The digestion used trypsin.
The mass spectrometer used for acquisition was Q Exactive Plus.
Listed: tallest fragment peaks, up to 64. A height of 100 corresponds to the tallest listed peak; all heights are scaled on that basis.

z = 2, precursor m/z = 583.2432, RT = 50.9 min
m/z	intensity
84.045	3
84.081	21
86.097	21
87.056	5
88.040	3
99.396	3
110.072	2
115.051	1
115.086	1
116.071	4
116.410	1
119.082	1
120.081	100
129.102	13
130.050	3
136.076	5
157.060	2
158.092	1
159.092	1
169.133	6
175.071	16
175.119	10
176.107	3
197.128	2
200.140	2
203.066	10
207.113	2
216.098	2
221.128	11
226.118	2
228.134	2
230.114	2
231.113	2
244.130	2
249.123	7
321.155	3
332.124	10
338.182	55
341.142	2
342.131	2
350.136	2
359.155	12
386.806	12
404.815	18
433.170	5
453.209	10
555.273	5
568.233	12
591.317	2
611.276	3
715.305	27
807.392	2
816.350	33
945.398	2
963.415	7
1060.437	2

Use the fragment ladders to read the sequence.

The precursor ion at m/z 583.2432 carries charge 2+, so its neutral mass is 1164.472 Da.

For the y series, read from the C-terminus and start from water plus a proton (19.018):
y1 175.119: +156.101 = R
y2 338.182: +163.063 = Y
y3 453.209: +115.027 = D
y4 568.233: +115.024 = D
y5 715.305: +147.072 = F
y6 816.350: +101.045 = T
y7 963.415: +147.065 = F
The last y ion falls 202.06 short of MH+, which corresponds to a mass that would fit A + M, or C + V, or D + S

b series, read from the N-terminus, starting from a proton (1.007):
b2 203.066: +202.059 = a mass that would fit A + M, or C + V, or D + S
b3 350.136: +147.070 = F

What the steps support is [gap 202.059]FTFDDYR; they leave the rest open.

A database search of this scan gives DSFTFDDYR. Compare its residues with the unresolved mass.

DS accounts for the 202.059 gap (calc. 202.059).
Whole peptide: calculated 1164.472 Da, measured 1164.472.

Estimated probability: 99%
Annotated peaks: 175.119 y1+ | 338.182 y2+ | 453.209 y3+ | 568.233 y4+ | 715.305 y5+ | 816.350 y6+ | 963.415 y7+ | 203.066 b2+ | 350.136 b3+ | 158.092 y1-NH3+ | 321.155 y2-NH3+ | 332.124 b3-H2O+ | 433.170 b4-H2O+ | 88.040 a1+ | 175.071 a2+ | 221.128 internal-FT-CO | 231.113 internal-FT-H2O | 249.123 internal-FT | 120.081 immonium F | 136.076 immonium Y